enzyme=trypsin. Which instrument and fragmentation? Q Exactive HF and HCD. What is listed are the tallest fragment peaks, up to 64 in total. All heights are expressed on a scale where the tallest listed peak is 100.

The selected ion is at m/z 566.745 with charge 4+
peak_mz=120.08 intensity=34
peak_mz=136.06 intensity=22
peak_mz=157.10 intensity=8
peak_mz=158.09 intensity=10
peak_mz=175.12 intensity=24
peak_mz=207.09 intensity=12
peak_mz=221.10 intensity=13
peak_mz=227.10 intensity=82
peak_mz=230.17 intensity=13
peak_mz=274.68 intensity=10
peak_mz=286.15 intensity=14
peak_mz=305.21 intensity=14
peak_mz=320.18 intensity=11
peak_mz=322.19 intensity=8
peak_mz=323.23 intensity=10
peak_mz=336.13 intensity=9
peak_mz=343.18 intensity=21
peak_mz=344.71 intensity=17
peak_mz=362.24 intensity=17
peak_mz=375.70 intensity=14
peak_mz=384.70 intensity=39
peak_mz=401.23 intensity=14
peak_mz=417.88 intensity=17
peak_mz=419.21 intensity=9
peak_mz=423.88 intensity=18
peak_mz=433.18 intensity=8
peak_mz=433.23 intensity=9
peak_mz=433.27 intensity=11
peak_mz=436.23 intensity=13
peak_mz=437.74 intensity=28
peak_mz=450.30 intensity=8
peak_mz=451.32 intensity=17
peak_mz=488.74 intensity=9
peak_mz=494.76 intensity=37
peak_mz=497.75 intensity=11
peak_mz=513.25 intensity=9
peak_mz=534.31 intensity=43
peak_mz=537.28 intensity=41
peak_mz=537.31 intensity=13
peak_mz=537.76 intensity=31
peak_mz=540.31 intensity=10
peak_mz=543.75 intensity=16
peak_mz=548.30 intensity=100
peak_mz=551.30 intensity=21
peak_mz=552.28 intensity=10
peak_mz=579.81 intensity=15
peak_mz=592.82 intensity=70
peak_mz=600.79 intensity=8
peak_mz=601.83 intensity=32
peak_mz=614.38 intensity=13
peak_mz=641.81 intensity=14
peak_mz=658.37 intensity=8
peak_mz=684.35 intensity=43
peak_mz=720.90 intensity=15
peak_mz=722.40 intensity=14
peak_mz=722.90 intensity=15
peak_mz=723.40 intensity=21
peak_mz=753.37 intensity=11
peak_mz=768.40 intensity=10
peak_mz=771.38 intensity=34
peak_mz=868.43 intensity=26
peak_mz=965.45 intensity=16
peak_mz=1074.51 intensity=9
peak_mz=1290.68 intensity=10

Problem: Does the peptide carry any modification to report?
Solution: Yes (a TMTpro tag on the N-terminus, phosphorylation on T5 and phosphorylation on S9).

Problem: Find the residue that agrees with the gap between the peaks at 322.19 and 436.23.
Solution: They sit 114.04 apart, and that matches asparagine (N) (residue mass 114.04).

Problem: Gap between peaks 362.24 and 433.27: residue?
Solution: It works out to 71.03, which fits alanine (A) (residue mass 71.04).

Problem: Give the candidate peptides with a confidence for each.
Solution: [TMTpro]-GADHT[Phospho]PEHS[Phospho]PSFTNFR, 99%

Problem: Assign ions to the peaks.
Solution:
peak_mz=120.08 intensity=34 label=imm. F
peak_mz=136.06 intensity=22 label=?
peak_mz=157.10 intensity=8 label=?
peak_mz=158.09 intensity=10 label=y1-NH3
peak_mz=175.12 intensity=24 label=y1
peak_mz=207.09 intensity=12 label=?
peak_mz=221.10 intensity=13 label=?
peak_mz=227.10 intensity=82 label=?
peak_mz=230.17 intensity=13 label=?
peak_mz=274.68 intensity=10 label=?
peak_mz=286.15 intensity=14 label=?
peak_mz=305.21 intensity=14 label=cleaved tag
peak_mz=320.18 intensity=11 label=?
peak_mz=322.19 intensity=8 label=y2
peak_mz=323.23 intensity=10 label=?
peak_mz=336.13 intensity=9 label=?
peak_mz=343.18 intensity=21 label=b4^2+
peak_mz=344.71 intensity=17 label=?
peak_mz=362.24 intensity=17 label=b1
peak_mz=375.70 intensity=14 label=?
peak_mz=384.70 intensity=39 label=b5-H3PO4^2+
peak_mz=401.23 intensity=14 label=?
peak_mz=417.88 intensity=17 label=?
peak_mz=419.21 intensity=9 label=y3-NH3
peak_mz=423.88 intensity=18 label=?
peak_mz=433.18 intensity=8 label=?
peak_mz=433.23 intensity=9 label=b6-H3PO4^2+
peak_mz=433.27 intensity=11 label=b2
peak_mz=436.23 intensity=13 label=y3
peak_mz=437.74 intensity=28 label=?
peak_mz=450.30 intensity=8 label=?
peak_mz=451.32 intensity=17 label=?
peak_mz=488.74 intensity=9 label=?
peak_mz=494.76 intensity=37 label=?
peak_mz=497.75 intensity=11 label=b7-H3PO4^2+
peak_mz=513.25 intensity=9 label=?
peak_mz=534.31 intensity=43 label=?
peak_mz=537.28 intensity=41 label=y4
peak_mz=537.31 intensity=13 label=?
peak_mz=537.76 intensity=31 label=y9-H3PO4^2+
peak_mz=540.31 intensity=10 label=?
peak_mz=543.75 intensity=16 label=?
peak_mz=548.30 intensity=100 label=b3
peak_mz=551.30 intensity=21 label=?
peak_mz=552.28 intensity=10 label=?
peak_mz=579.81 intensity=15 label=?
peak_mz=592.82 intensity=70 label=?
peak_mz=600.79 intensity=8 label=?
peak_mz=601.83 intensity=32 label=?
peak_mz=614.38 intensity=13 label=?
peak_mz=641.81 intensity=14 label=?
peak_mz=658.37 intensity=8 label=?
peak_mz=684.35 intensity=43 label=y5
peak_mz=720.90 intensity=15 label=?
peak_mz=722.40 intensity=14 label=?
peak_mz=722.90 intensity=15 label=?
peak_mz=723.40 intensity=21 label=?
peak_mz=753.37 intensity=11 label=y6-H2O
peak_mz=768.40 intensity=10 label=b5-H3PO4
peak_mz=771.38 intensity=34 label=y6
peak_mz=868.43 intensity=26 label=y7
peak_mz=965.45 intensity=16 label=?
peak_mz=1074.51 intensity=9 label=y9-H3PO4
peak_mz=1290.68 intensity=10 label=?

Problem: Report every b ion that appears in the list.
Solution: b1, b2, b3 and b4.

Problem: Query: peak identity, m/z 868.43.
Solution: The identity of the m/z 868.43 peak is y7: the last 7 residues (PSFTNFR), charge 1+.

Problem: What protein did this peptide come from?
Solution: Bromodomain adjacent to zinc finger domain protein 1A (Baz1a, O88379), residues 1362 to 1377.

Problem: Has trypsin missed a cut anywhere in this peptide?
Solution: No site was missed.